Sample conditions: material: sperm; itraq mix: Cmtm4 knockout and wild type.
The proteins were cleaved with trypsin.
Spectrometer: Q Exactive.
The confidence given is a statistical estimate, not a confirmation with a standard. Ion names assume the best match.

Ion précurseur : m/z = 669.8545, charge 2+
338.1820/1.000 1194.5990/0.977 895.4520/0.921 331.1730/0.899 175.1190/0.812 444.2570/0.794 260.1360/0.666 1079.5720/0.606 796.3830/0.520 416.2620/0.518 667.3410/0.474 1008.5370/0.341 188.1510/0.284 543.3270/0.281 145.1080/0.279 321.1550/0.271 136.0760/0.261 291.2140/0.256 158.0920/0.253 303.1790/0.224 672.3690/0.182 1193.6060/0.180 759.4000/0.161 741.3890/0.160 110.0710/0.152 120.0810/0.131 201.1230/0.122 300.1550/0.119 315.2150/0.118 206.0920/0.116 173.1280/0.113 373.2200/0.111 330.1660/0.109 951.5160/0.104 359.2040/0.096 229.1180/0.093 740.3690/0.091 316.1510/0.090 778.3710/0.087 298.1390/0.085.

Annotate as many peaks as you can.
175.1190 -> y1, 338.1820 -> y2, 667.3410 -> y5, 796.3830 -> y6, 895.4520 -> y7, 1008.5370 -> y8, 1079.5720 -> y9, 260.1360 -> b1, 331.1730 -> b2, 444.2570 -> b3, 543.3270 -> b4, 672.3690 -> b5, 759.4000 -> b6, 158.0920 -> y1-NH3, 321.1550 -> y2-NH3, 778.3710 -> y6-H2O, 741.3890 -> b6-H2O, 303.1790 -> a2, 416.2620 -> a3, 173.1280 -> int. SI-CO, 201.1230 -> int. SI, 229.1180 -> int. VE, 298.1390 -> int. VES-H2O, 316.1510 -> int. VES, 330.1660 -> int. ESI, 136.0760 -> Imm-Y, 145.1080 -> tag ion

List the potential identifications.
(itraq4)-DAIVESIEYR
Probability correct: 99%